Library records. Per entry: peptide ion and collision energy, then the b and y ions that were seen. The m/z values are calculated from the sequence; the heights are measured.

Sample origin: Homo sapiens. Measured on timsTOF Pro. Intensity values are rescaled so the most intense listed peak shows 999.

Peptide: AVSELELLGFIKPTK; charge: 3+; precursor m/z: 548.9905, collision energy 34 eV
```
248.160 (500) y2
345.213 (643) y3
367.234 (538) y6++
473.308 (674) y4
500.271 (628) b5
586.392 (492) y5
629.314 (538) b6
790.482 (999) y7
903.566 (91) y8
1016.650 (371) y9
1059.572 (340) b10
1145.693 (68) y10
1258.777 (379) y11
```

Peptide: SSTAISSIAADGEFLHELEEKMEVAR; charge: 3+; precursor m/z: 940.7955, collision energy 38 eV
```
345.224 (597) y3
460.240 (895) b5
605.308 (534) y5
733.403 (430) y6
747.388 (742) b8
818.425 (534) b9
862.445 (506) y7
915.449 (992) b18++
966.462 (756) y16++
991.488 (416) y8
1001.981 (319) y17++
1037.499 (819) y18++
1137.557 (493) y20++
1174.060 (680) b22++
1181.073 (999) y21++
1237.615 (270) y22++
1370.673 (361) y11
```

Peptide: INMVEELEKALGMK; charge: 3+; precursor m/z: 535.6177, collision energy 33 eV
```
228.134 (896) b2
448.259 (654) y4
509.784 (999) y9++
519.296 (943) y5
623.839 (980) y11++
647.391 (486) y6
776.433 (355) y7
889.518 (243) y8
1018.560 (392) y9
1147.603 (579) y10
1377.712 (458) y12
```

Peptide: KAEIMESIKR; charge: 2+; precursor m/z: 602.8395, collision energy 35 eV
```
303.214 (694) y2
329.182 (296) b3
442.266 (559) b4
503.330 (686) y4
573.307 (245) b5
632.373 (855) y5
702.349 (483) b6
763.413 (974) y6
876.497 (999) y7
1005.540 (347) y8
1076.577 (364) y9
```

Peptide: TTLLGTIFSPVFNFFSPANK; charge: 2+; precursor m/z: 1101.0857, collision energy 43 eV
```
429.246 (790) y4
486.292 (500) b5
516.278 (500) y5
587.340 (485) b6
700.424 (999) b7
847.492 (529) b8
924.457 (597) y8
934.524 (529) b9
1071.526 (239) y9
1267.647 (515) y11
1354.679 (209) y12
```

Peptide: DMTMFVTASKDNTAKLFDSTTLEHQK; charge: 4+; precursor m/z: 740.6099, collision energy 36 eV
```
348.122 (514) b3
412.230 (999) y3
479.163 (932) b4
541.273 (619) y4
626.231 (580) b5
654.357 (923) y5
723.883 (599) y12++
755.405 (181) y6
856.452 (951) y7
924.460 (695) y16++
1032.024 (866) y18++
1118.066 (685) y20++
1205.580 (371) y10
1318.664 (485) y11
```

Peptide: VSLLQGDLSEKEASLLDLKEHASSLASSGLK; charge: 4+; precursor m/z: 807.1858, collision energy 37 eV
```
300.192 (441) b3
541.334 (463) b5
657.854 (368) y13++
713.383 (592) b7
714.396 (530) y14++
771.910 (480) y15++
828.452 (491) y16++
849.468 (212) y9
920.505 (385) y10
928.510 (742) y18++
964.028 (318) y19++
1028.550 (999) y20++
1153.616 (575) b21++
1200.635 (486) y23++
1370.716 (117) b13
```

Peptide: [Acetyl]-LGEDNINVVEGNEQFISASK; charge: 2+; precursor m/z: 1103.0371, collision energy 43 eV
```
234.145 (526) y2
392.214 (999) y4
505.298 (518) y5
652.366 (660) y6
780.425 (812) y7
909.468 (214) y8
1080.532 (410) y10
1209.575 (972) y11
1308.643 (847) y12
1521.754 (357) y14
```

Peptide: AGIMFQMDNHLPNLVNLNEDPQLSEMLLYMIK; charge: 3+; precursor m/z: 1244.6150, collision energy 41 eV
```
391.237 (999) y3
554.301 (638) y4
648.317 (444) b6
667.385 (742) y5
733.393 (486) y12++
780.469 (833) y6
791.879 (298) b14++
841.413 (618) b15++
855.428 (700) y14++
898.435 (736) b16++
954.977 (430) b17++
1011.998 (590) b18++
1040.552 (347) y8
1075.547 (680) y18++
1076.519 (305) b19++
1237.637 (798) y21++
1246.589 (958) b22++
1303.130 (770) b23++
1465.779 (555) y12
1589.772 (458) b28++
```

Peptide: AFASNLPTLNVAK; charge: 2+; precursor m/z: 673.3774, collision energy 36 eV
```
219.113 (940) b2
290.150 (635) b3
377.182 (999) b4
544.345 (705) y5
604.309 (964) b6
742.446 (917) y7
855.530 (494) y8
969.573 (599) y9
1056.605 (529) y10
1127.642 (588) y11
```

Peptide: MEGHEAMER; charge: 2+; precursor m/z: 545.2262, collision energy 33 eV
```
506.239 (808) y4
635.282 (652) y5
772.341 (341) y6
829.362 (299) y7
958.405 (999) y8
```

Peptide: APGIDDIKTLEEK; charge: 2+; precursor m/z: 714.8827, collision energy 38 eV
```
226.119 (999) b3
405.198 (856) y3
454.230 (549) b5
518.282 (778) y4
569.257 (649) b6
619.330 (250) y5
747.425 (906) y6
975.536 (514) y8
1024.567 (300) b10
1090.563 (171) y9
```

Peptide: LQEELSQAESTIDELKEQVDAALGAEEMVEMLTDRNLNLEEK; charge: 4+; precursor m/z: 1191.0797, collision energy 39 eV
```
371.193 (247) b3
500.235 (999) b4
613.319 (284) b5
700.351 (271) b6
828.410 (500) b7
899.447 (130) b8
1028.490 (240) b9
1046.998 (574) y17++
1086.039 (469) b19++
1143.553 (382) b20++
1203.088 (333) y21++
1271.132 (166) b23++
```